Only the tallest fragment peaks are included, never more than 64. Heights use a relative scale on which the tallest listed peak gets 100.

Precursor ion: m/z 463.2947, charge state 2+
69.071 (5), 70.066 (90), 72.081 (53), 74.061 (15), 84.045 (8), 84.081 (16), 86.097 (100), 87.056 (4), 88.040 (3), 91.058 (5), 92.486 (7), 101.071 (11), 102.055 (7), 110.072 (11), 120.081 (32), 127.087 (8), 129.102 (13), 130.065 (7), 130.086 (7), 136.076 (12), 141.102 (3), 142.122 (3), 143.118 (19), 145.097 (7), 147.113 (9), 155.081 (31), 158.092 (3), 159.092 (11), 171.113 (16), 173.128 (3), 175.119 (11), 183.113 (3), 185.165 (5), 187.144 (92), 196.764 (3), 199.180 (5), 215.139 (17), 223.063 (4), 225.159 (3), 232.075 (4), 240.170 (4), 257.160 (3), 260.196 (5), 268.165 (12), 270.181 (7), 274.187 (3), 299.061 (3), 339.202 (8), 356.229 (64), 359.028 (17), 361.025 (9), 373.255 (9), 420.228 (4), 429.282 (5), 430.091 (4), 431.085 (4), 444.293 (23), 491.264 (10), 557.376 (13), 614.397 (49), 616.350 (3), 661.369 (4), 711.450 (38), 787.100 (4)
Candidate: TLPGLAVVR
Reliability: 0.99
Runners-up: none close
Calculated monoisotopic mass: 924.5757 Da
Precursor error: -0.9 ppm
Intensity explained: 71%
Bond coverage: 7 of 8
Protein match: Si:ch211-114c17.1 (si:ch211-114c17.1, A0A8C4ESU1)
Organism: Dicentrarchus labrax
Measured neutral mass: 924.575 Da
Ion assignments: 70.066 imm P, 72.081 imm V, 74.061 a1, 86.097 imm L/I, 127.087 int PG-CO, 143.118 int GL-CO, 155.081 int PG, 158.092 y1-NH3, 171.113 int GL, 175.119 y1, 187.144 a2, 215.139 b2, 257.160 y2-NH3, 268.165 int LPG, 270.181 int AVV, 274.187 y2, 339.202 int PGLA, 356.229 y7^2, 373.255 y3, 444.293 y4, 557.376 y5, 614.397 y6, 711.450 y7

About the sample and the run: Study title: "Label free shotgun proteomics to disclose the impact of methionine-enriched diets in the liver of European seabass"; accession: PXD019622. The sample comes from Dicentrarchus labrax. The sample: material: liver; time: 85 days of feeding. Proteins were subjected to digestion with trypsin. The instrument used was Q Exactive.